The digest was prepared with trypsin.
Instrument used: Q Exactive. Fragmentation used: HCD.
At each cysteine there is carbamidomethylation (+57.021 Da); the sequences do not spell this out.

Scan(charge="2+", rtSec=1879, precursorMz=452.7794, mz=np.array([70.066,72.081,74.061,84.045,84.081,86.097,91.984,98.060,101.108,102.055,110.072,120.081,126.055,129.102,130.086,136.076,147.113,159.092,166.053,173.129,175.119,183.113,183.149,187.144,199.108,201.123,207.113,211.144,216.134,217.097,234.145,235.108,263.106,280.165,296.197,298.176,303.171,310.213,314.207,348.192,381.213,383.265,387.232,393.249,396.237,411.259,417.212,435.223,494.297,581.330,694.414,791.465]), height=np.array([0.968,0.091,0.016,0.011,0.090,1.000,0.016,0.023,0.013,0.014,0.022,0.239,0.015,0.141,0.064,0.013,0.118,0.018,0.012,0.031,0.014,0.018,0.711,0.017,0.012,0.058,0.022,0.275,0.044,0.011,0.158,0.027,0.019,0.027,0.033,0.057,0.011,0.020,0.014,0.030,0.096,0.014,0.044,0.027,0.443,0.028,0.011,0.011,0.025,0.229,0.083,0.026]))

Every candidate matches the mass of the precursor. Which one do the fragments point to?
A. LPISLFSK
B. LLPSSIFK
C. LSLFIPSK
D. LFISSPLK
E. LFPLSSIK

The answer is LPISLFSK, option A. b and y ion matches: 10 for A, 6 for B, 6 for C, 3 for D and 3 for E.

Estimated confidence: 0.99
Assigned peaks: [(147.113, "y1"), (234.145, "y2"), (381.213, "y3"), (494.297, "y4"), (581.330, "y5"), (694.414, "y6"), (791.465, "y7"), (396.237, "y7 2+"), (211.144, "b2"), (411.259, "b4"), (129.102, "y1-H2O"), (130.086, "y1-NH3"), (216.134, "y2-H2O"), (387.232, "y7-H2O 2+"), (393.249, "b4-H2O"), (183.149, "a2"), (383.265, "a4"), (173.129, "internal IS-CO"), (183.113, "internal IS-H2O"), (201.123, "internal IS"), (207.113, "internal FS-CO"), (217.097, "internal FS-H2O"), (235.108, "internal FS"), (280.165, "internal PIS-H2O"), (296.197, "internal ISL-H2O"), (298.176, "internal PIS"), (314.207, "internal ISL"), (348.192, "internal SLF"), (435.223, "internal SLFS"), (70.066, "imm(P)"), (84.081, "imm(K-NH3)"), (86.097, "imm(L/I)"), (101.108, "imm(K)"), (120.081, "imm(F)")]